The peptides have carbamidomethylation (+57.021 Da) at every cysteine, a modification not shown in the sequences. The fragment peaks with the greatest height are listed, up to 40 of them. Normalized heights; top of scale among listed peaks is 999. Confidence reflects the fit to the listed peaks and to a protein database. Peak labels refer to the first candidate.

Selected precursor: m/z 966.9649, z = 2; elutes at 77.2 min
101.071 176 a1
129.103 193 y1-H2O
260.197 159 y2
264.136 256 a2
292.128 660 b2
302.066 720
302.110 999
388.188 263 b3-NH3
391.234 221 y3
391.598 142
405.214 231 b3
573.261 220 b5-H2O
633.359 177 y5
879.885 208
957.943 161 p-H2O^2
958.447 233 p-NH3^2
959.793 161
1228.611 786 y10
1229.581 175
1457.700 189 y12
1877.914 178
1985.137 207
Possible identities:
1. QYLADNPETMHEIMLK 90%
PTMs: none
Monoisotopic mass: 1931.9121 Da
Precursor mass error: +1.6 ppm
Backbone bonds with an ion: 7 of 15
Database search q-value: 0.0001
Order taken from the database: Q1-Y2, D5-N6, P7-H11, E12-I13, L15-K16

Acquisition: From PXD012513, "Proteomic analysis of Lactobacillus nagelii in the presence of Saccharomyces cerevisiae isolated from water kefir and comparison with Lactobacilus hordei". Sample conditions: organism: Liquorilactobacillus hordei; strain: TMW 1.1822; material: whole culture cells; treatment: none (single culture); time: 10 hour; medium: water kefir medium. Enzymatic digestion was performed using trypsin. The instrument was Q Exactive HF, and the fragmentation method was HCD.